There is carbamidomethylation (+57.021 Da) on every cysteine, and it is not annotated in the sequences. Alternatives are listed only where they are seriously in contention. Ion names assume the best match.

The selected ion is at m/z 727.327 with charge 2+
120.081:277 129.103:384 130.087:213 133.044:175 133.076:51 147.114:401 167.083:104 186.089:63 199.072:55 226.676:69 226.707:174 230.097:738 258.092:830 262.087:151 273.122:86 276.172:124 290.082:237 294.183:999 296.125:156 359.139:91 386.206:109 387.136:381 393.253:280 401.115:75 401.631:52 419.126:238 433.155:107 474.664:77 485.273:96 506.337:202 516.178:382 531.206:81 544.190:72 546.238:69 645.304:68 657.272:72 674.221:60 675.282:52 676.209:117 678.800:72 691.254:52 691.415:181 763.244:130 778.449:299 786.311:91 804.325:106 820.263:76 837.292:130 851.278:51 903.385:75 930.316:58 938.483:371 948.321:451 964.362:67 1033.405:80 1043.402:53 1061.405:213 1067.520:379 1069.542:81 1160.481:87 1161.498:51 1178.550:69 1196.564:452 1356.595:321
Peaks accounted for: 147.114 (y1 +K), 294.183 (y2 +F), 393.253 (y3 +V), 506.337 (y4 +L), 691.415 (y6 +GQ), 778.449 (y7 +S), 938.483 (y8 +C), 1067.520 (y9 +E), 1196.564 (y10 +E), 1356.595 (y11 +C), 678.800 (y11^2+), 258.092 (b2 +PC), 387.136 (b3 +E), 516.178 (b4 +E), 676.209 (b5 +C), 763.244 (b6 +S), 820.263 (b7 +G), 948.321 (b8 +Q), 1061.405 (b9 +L), 1160.481 (b10 +V), 129.103 (y1-H2O), 130.087 (y1-NH3), 276.172 (y2-H2O), 1178.550 (y10-H2O), 930.316 (b8-H2O), 1043.402 (b9-H2O), 230.097 (a2), 359.139 (a3), 1033.405 (a9), 186.089 (internal-GQ), 262.087 (internal-CE-CO), 273.122 (internal-SGQ), 290.082 (internal-CE), 386.206 (internal-SGQL), 401.115 (internal-CEE-H2O), 419.126 (internal-CEE), 433.155 (internal-CSGQ), 120.081 (immonium F), 133.044 (immonium C(cam))
Sequence: PCEECSGQLVFK
Estimated probability: 99%
Mods: only the fixed ones | Share of listed intensity explained: 83% | Bonds covered: 11 of 11 | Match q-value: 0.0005 | Protein: Poly [ADP-ribose] polymerase 1 (PARP1, P09874) | Protein positions: 294-305

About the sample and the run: The sample originates from Homo sapiens. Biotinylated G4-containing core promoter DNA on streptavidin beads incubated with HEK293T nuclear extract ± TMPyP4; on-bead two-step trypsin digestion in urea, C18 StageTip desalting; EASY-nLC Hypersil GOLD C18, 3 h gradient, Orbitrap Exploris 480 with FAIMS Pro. Sample conditions: strain: HEK293T; material: nuclear extract; extract: pull-down with biotinylated G4-containing core promoter DNA; treatment: vehicle (DMSO). For digestion, trypsin was used. How were the spectra acquired? On Orbitrap Exploris 480, using HCD.